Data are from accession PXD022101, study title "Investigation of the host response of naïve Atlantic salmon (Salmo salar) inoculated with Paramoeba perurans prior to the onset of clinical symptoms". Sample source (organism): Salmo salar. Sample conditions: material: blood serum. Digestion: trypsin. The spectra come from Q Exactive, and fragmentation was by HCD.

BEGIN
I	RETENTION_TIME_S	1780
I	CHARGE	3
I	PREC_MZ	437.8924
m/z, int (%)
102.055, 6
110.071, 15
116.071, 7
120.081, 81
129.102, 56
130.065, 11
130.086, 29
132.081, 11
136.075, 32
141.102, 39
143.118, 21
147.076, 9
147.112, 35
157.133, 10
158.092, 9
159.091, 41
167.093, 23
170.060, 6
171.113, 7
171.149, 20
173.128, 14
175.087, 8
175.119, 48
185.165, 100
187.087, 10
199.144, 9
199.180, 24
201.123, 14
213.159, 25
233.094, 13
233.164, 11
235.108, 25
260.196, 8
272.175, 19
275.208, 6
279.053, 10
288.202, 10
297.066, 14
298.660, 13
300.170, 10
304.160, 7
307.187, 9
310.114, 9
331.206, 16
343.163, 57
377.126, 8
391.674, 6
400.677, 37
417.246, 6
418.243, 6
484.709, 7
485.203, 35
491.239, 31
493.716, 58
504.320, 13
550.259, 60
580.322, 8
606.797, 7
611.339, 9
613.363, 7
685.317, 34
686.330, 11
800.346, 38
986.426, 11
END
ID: VLLWDH(cam)C(cam)GVR (75%)
Annotation: a2 at 185.165, y8^2+ at 550.259, y7^2+ at 493.716, y5^2+ at 343.163, y1 at 175.119, imm. W at 159.091, y6 at 800.346, y6^2+ at 400.677, y7-NH3^2+ at 485.203, y5 at 685.317, y4 at 491.239, b2 at 213.159, int. LW-CO at 272.175, y3 at 331.206, imm. H at 110.071, y7 at 986.426, int. LW at 300.170, int. DH(cam) at 310.114, y1-NH3 at 158.092, y7-H2O^2+ at 484.709, y9^2+ at 606.797, y6-H2O^2+ at 391.674